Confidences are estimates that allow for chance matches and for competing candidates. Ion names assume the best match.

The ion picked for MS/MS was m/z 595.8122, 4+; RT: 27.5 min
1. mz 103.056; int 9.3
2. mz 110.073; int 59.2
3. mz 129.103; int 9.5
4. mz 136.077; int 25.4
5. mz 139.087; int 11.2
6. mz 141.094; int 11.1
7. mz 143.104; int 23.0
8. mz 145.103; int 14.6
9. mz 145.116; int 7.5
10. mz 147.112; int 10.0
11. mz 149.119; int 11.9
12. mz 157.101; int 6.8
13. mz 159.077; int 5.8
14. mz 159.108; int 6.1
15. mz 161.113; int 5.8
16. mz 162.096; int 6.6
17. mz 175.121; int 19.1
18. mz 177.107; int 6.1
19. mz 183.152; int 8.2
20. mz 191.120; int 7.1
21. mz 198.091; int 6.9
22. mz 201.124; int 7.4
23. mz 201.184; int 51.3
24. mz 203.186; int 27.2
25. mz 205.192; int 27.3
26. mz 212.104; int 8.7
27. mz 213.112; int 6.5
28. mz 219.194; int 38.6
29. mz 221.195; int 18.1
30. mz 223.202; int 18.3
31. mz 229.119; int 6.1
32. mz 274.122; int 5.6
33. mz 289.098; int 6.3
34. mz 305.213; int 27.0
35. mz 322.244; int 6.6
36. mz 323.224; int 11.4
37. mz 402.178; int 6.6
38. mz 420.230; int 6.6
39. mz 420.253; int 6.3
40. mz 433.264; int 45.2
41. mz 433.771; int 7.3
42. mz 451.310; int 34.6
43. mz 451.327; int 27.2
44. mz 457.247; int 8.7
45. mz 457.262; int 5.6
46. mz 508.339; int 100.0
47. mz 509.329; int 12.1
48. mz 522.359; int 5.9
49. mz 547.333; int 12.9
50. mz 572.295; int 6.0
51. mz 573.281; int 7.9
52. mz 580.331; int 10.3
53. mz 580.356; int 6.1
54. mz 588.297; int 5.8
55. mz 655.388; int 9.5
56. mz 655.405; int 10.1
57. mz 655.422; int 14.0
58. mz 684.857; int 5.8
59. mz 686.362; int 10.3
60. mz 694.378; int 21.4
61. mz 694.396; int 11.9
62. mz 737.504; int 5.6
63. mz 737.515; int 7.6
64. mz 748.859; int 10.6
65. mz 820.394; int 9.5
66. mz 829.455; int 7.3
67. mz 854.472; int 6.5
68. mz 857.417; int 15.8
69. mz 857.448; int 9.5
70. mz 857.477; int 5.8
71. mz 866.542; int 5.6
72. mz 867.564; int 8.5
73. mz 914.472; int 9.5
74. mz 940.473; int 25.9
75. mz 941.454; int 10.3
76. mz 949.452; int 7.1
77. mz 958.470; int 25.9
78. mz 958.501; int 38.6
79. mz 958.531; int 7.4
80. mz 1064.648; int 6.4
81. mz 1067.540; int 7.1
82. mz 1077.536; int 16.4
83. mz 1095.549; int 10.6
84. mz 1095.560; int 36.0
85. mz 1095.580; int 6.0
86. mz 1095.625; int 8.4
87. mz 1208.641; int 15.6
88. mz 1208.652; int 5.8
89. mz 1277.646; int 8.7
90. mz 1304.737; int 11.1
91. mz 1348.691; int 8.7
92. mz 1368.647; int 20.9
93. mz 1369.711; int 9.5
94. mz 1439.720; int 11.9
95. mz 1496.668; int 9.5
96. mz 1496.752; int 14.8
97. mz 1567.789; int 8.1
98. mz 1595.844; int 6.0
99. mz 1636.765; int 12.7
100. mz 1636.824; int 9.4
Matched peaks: 451.310 y1, 508.339 y2, 655.405 y3, 433.264 b1, 580.331 b2, 694.378 b3, 857.448 b4, 958.501 b5, 1095.549 b6, 1208.641 b7, 1368.647 b8, 1439.720 b9, 1496.752 b10, 748.859 b10^2, 1567.789 b11, 940.473 b5-H2O, 941.454 b5-NH3, 1077.536 b6-H2O, 1636.765 b12-H2O, 289.098 internal C(+57.02)AG, 402.178 internal YTH, 110.073 imm(H), 136.077 imm(Y), 305.213 tag ion
Candidate sequences:
  (+304.21)-QFNYTHIC(+57.02)AGASAFGK(+304.21) (confidence 99%)
PTMs: an iTRAQ 8-plex tag on the N-terminus, carbamidomethylation on C8 and an iTRAQ 8-plex tag on K16 | Error: -2.4 ppm | Explained intensity: 40% | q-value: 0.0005 | Source protein: Electron transfer flavoprotein subunit alpha, mitochondrial (ETFA, A0ABI7Y222) | Species: Felis catus | Order not shown by the fragments: S12-A13

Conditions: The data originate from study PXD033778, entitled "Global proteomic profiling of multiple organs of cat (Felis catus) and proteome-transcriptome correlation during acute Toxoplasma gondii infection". Sampled organism(s): Felis catus. Experimental condition: time: 7 days post-infection. Digestion protease: trypsin. Instrument | TripleTOF 5600.